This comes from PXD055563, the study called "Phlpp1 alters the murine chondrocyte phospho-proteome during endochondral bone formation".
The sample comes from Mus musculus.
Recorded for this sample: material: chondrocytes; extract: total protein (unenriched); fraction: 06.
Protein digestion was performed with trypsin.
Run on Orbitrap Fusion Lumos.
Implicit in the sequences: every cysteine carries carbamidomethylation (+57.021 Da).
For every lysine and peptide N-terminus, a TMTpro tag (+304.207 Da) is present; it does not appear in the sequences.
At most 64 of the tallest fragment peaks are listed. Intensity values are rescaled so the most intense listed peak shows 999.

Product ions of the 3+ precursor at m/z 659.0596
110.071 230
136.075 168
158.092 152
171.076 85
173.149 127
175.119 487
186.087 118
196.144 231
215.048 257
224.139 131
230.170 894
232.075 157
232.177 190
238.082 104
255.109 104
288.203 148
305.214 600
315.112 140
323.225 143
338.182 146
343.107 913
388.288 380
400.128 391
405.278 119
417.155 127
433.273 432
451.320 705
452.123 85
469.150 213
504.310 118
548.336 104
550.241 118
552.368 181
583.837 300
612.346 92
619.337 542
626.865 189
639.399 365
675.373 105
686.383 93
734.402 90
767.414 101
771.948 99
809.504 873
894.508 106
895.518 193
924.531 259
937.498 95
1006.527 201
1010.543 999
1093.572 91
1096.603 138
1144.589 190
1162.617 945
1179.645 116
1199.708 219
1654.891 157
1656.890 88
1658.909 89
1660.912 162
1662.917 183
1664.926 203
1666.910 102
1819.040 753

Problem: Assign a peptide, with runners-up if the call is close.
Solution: QADKN(deam)GISTK - 99%

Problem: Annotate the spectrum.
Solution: 305.214 (cleaved tag), 405.278 (a1), 433.273 (b1), 451.320 (y1), 504.310 (b2), 552.368 (y2), 583.837 (b5^2), 612.346 (b6^2), 619.337 (b3), 639.399 (y3), 734.402 (internal ADKN(deam)), 771.948 (y9^2), 809.504 (y5), 924.531 (y6)

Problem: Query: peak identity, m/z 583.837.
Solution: At m/z 583.837: b5^2, corresponding to the first 5 residues (QADKN), charge 2+.

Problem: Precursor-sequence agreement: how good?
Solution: The theoretical value, m/z 659.0595, yields a relative error of +0.1 ppm.

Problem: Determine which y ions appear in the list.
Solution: y1, y2, y3, y5, y6 and y9.

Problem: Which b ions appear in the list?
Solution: b1, b2, b3, b5 and b6.